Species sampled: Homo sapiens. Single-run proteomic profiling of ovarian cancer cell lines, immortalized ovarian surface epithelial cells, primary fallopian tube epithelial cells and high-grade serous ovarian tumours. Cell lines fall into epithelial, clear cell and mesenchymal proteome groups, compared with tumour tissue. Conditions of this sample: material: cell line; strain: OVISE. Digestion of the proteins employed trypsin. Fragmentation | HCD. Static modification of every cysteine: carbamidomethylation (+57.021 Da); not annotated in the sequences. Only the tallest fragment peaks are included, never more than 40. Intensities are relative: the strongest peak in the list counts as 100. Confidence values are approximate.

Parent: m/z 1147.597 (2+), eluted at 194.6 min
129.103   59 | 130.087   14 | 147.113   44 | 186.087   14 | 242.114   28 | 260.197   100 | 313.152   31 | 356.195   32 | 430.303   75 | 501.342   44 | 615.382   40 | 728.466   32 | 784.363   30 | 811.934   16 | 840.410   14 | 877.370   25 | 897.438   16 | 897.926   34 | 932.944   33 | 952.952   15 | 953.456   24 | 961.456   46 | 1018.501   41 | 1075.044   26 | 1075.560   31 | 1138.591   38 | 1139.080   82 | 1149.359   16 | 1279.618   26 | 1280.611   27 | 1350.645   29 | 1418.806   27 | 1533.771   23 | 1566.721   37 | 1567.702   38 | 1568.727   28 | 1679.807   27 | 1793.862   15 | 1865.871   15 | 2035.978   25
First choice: SGPASTFNDRVFASELNAGIIK - 99%
Mods: none; Chemical formula: C101H160N28O33; Matched intensity: 76%; Cleavages seen: 13 of 21; Measured neutral mass: 2293.179 Da
Fragment ions: {"y2": 260.197, "prec-NH3^2+": 1139.080, "y4": 430.303, "y1-H2O": 129.103, "b19^2+": 961.456, "y1": 147.113, "y5": 501.342, "y6": 615.382, "prec-H2O^2+": 1138.591, "b15": 1566.721, "b18^2+": 932.944, "y7": 728.466, "LNAG internal": 356.195, "b4": 313.152, "y20^2+": 1075.560, "b13": 1350.645, "b3": 242.114, "b16": 1679.807, "b12 isotope": 1280.611, "b12": 1279.618, "b9": 877.370, "b19-NH3^2+ isotope": 953.456, "b17^2+": 897.438, "b19-NH3^2+": 952.952, "b17": 1793.862, "NA internal": 186.087, "y1-NH3": 130.087, "b16^2+": 840.410}